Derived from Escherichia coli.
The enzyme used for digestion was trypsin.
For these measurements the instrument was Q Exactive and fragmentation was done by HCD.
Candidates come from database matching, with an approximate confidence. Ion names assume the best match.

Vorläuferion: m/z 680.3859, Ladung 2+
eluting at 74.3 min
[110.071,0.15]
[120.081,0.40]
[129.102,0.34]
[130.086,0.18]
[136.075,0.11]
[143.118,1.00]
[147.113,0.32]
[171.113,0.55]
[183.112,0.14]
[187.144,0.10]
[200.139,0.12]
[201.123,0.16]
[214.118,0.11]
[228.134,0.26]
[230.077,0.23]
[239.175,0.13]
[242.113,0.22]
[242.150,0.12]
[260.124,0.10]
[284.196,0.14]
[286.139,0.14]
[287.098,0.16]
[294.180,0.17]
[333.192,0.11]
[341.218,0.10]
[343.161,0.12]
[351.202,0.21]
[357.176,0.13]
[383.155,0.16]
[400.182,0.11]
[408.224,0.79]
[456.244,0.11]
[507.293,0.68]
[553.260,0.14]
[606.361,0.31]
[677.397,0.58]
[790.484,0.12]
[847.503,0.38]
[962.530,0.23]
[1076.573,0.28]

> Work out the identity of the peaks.
143.118 a2, 408.224 y4, 507.293 y5, 677.397 y7, 171.113 b2, 120.081 imm(F), 847.503 y9, 129.102 y1-H2O, 147.113 y1, 606.361 y6, 1076.573 y11, 228.134 int(LN), 962.530 y10, 230.077 int(ND), 351.202 y3, 130.086 y1-NH3, 294.180 y2, 287.098 int(NDG), 284.196 b3, 286.139 int(DGL), 553.260 b6-NH3, 357.176 int(DGLA), 343.161 int(LND), 200.139 int(LN-CO), 242.150 int(GLA), 790.484 y8, 400.182 int(LNDG), 333.192 y3-H2O, 456.244 int(LLND), 214.118 int(VGG), 341.218 int(LLN)

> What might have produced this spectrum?
GLLNDGLAVVGGFK (0.99)

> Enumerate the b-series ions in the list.
b2 and b3.

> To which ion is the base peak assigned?
The signal at m/z 143.118 is annotated a2: the first 2 residues (GL), charge 1+, minus CO.

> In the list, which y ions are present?
y1, y2, y3, y4, y5, y6, y7, y8, y9, y10 and y11.

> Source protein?
Uncharacterized protein YqeB (yqeB, Q46808), residues 479 to 492.